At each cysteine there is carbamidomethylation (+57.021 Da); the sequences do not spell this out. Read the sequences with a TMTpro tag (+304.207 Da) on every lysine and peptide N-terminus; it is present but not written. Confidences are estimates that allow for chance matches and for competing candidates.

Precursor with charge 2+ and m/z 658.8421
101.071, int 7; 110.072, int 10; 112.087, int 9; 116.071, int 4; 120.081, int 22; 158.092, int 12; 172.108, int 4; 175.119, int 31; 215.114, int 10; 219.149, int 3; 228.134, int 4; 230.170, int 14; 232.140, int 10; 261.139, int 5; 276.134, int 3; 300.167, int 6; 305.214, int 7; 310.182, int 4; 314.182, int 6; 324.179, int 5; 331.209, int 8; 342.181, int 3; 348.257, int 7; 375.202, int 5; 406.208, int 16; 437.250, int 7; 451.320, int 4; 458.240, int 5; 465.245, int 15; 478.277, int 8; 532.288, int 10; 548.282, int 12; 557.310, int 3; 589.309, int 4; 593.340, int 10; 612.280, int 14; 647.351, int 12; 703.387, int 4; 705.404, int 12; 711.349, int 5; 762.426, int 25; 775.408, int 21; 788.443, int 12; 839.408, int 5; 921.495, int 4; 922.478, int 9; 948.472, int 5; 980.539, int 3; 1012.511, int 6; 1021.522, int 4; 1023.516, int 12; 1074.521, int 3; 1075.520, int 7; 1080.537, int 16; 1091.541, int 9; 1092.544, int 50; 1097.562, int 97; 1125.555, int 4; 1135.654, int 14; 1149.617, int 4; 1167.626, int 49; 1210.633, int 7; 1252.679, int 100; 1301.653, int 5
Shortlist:
* CM[Oxidation]VQFVGR 99%
Modified residues: oxidation on M2 | Error: -0.4 ppm | Matched intensity: 33% | Taxon: Homo sapiens | Residues the ladder does not order: none
Fragment matches: 101.071: immonium Q | 112.087: immonium R-NH3 | 120.081: immonium F | 158.092: y(1)-NH3 | 175.119: y(1) | 215.114: y(2)-NH3 | 232.140: y(2) | 305.214: tag ion | 314.182: y(3)-NH3 | 331.209: y(3) | 375.202: internal-VQF | 437.250: a(1) | 465.245: b(1) | 478.277: y(4) | 548.282: b(2)-CH4SO | 589.309: y(5)-NH3 | 612.280: b(2) | 647.351: b(3)-CH4SO | 705.404: y(6) | 711.349: b(3) | 775.408: b(4)-CH4SO | 788.443: y(7)-CH4SO | 839.408: b(4) | 922.478: b(5)-CH4SO

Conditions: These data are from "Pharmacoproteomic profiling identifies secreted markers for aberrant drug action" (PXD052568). Sample: Homo sapiens. Recorded for this sample: strain: HepaRG. Digestion enzyme: trypsin.